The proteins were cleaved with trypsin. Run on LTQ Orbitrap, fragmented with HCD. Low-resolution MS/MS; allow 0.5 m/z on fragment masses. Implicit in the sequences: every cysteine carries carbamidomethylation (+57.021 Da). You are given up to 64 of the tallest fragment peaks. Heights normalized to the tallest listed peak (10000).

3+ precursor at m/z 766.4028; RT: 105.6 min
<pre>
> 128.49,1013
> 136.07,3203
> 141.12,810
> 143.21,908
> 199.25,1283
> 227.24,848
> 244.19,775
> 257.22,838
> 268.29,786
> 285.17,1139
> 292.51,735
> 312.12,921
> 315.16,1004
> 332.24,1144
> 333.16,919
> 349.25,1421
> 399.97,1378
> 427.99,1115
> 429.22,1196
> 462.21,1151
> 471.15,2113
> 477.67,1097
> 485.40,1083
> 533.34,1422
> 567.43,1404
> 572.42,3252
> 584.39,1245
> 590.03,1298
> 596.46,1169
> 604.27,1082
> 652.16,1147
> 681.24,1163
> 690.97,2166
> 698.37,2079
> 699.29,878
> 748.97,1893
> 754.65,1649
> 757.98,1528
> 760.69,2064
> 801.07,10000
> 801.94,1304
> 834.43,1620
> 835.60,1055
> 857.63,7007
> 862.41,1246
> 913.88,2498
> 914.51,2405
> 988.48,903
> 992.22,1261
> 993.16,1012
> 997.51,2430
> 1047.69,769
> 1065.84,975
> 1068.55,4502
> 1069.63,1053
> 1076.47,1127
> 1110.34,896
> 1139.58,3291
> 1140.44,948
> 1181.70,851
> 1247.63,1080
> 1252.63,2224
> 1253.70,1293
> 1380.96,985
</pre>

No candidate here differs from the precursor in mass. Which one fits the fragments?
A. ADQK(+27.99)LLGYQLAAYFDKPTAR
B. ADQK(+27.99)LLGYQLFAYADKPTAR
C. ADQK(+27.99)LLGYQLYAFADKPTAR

A
Matches (b and y ions) = 18 for A, 16 for B and 16 for C.

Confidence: 90%
Peak labels: 136.07 imm Y, 292.51 b5(2+), 315.16 b3, 349.25 b6(2+), 471.15 b4, 572.42 y5, 584.39 b5, 690.97 y12(2+), 760.69 p-18(3+), 801.07 y14(2+), 834.43 y7, 835.60 y7+i, 857.63 y15(2+), 913.88 y16(2+), 992.22 y17(2+), 997.51 y8, 1068.55 y9, 1069.63 y9+i, 1139.58 y10, 1140.44 y10+i, 1252.63 y11, 1253.70 y11+i